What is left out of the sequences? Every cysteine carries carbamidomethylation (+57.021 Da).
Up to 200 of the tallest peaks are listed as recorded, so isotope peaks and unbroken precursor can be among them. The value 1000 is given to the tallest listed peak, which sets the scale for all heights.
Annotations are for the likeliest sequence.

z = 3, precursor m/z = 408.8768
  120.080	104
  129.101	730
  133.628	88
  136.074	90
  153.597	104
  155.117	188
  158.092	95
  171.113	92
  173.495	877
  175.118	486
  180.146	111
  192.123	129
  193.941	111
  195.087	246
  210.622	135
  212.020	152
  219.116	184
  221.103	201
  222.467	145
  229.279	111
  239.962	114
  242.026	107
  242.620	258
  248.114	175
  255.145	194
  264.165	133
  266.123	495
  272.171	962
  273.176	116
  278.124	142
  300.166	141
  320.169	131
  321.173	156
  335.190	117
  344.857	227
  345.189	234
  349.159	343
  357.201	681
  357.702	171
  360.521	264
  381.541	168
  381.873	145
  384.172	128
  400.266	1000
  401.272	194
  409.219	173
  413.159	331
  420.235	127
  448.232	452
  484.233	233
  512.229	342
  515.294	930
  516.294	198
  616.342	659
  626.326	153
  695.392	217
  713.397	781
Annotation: 175.12 = y1 +R, 272.17 = y2 +P, 400.27 = y3 +K, 515.29 = y4 +D, 616.34 = y5 +T, 713.40 = y6 +P, 357.20 = y6^2+, 266.12 = b3 +AGH, 413.16 = b4 +M(+15.99), 512.23 = b5 +V, 158.09 = y1-NH3, 255.15 = y2-NH3, 192.12 = y3-NH3^2+, 300.17 = y5-NH3^2+, 695.39 = y6-H2O, 248.11 = b3-H2O, 349.16 = b4-CH4SO, 448.23 = b5-CH4SO, 484.23 = a5, 195.09 = int GH, 384.17 = int HM(+15.99)V, 273.18 = y2 13C, 357.70 = y6^2+ 13C, 401.27 = y3 13C, 516.29 = y4 13C
Call: AGHM(+15.99)VPTDKPR
Assignment confidence: 0.99
Mods: oxidation on M4
Elemental formula: C51H85N17O16S
Precursor error: +0.4 ppm
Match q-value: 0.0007
Source protein: Lysosomal protective protein (Ctsa, P16675)
Residues: 449-459
Peptide ends: one end was not made by the enzyme
Order not fixed by the main ion series: A1-H3

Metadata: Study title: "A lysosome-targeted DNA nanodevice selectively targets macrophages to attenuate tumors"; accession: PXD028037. The sample was taken from Mus musculus. Proteins were digested with trypsin. Spectra from Orbitrap Fusion Lumos, fragmentation method HCD.